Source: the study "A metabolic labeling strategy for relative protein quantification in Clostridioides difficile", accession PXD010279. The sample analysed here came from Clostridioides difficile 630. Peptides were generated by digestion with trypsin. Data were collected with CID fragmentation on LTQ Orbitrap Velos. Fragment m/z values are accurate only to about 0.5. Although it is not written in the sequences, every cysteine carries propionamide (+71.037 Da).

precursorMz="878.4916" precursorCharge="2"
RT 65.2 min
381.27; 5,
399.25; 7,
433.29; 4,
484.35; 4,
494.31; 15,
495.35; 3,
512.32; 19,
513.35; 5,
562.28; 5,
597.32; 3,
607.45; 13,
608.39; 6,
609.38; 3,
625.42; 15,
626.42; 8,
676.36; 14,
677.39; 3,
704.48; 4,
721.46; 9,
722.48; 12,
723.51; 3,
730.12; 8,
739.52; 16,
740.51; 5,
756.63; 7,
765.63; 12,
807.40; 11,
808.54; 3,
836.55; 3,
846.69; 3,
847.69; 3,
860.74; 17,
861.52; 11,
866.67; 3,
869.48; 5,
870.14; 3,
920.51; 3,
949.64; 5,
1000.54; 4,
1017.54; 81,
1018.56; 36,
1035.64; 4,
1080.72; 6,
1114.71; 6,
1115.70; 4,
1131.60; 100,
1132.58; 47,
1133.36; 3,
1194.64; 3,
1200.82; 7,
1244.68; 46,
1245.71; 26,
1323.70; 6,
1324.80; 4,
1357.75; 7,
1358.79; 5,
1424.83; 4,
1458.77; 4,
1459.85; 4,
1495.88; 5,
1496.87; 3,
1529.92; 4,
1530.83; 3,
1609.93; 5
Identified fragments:
433.29: y(4)
562.28: y(5)
676.36: y(6)
807.40: y(7)
920.51: y(8)
1017.54: y(9)
1131.60: y(10)
1244.68: y(11)
1357.75: y(12)
1458.77: y(13)
730.12: y(13)²⁺
1529.92: y(14)
765.63: y(14)²⁺
399.25: b(4)
512.32: b(5)
625.42: b(6)
739.52: b(7)
836.55: b(8)
949.64: b(9)
1080.72: b(10)
1194.64: b(11)
1323.70: b(12)
1424.83: b(13)
1495.88: b(14)
1609.93: b(15)
1000.54: y(9)-NH3
381.27: b(4)-H2O
494.31: b(5)-H2O
607.45: b(6)-H2O
721.46: b(7)-H2O
722.48: b(7)-NH3
484.35: a(5)
869.48: parent-H2O²⁺
513.35: b(5) iso1
677.39: y(6) iso1
723.51: b(7)-NH3 iso1
740.51: b(7) iso1
1018.56: y(9) iso1
1132.58: y(10) iso1
1245.71: y(11) iso1
1324.80: b(12) iso1
1358.79: y(12) iso1
1459.85: y(13) iso1
1496.87: b(14) iso1
1530.83: y(14) iso1
Best candidate: IIATLINPIMNETANK
ID confidence: strong
Modifications: none; Chemical formula: C77H134N20O24S; Share of listed intensity explained: 85%; Cleavages seen: 14 of 15; Observed mass: 1754.969 Da; Residues whose order the peaks leave open: none